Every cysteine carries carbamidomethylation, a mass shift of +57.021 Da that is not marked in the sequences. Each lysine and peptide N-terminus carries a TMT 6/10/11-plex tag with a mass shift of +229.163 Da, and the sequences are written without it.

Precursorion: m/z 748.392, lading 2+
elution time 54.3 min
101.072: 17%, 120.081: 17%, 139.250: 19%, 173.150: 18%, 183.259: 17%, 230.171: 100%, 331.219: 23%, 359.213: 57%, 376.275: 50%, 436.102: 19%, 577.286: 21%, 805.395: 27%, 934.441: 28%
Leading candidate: EMSLDEWK (prob. 0.99)
Formula: C61[13C]8H108N12[15N]2O20S | Theoretical neutral mass: 1494.7794 Da | Cleavages seen: 5 of 7 | Protein: SERPINE1 mRNA-binding protein 1 isoform X1 (serbp1a, F1Q5Q3) | Organism: Danio rerio | Measured neutral mass: 1494.769 Da | Order not shown by the fragments: M2-S3, L4-D5
Peak labels: {"y1": 376.275, "b1": 359.213, "b3": 577.286, "b5": 805.395, "b6": 934.441, "a1": 331.219, "cleaved tag": 230.171}

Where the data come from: Organism: Danio rerio. Zebrafish were exposed for 21 days to the aromatase inhibitor fadrozole at 0, 0.1, 1 and 10 µg/L in a fish short-term reproduction assay to link aromatase inhibition with reproductive effects. Liver and gonad proteomes of each sex were quantified by TMT-6plex, with the dose groups and replicates pooled into one multiplexed run per tissue. Sample details: material: liver; time: 21 days exposure. Digested with trypsin. The mass spectrometer used for acquisition was Q Exactive.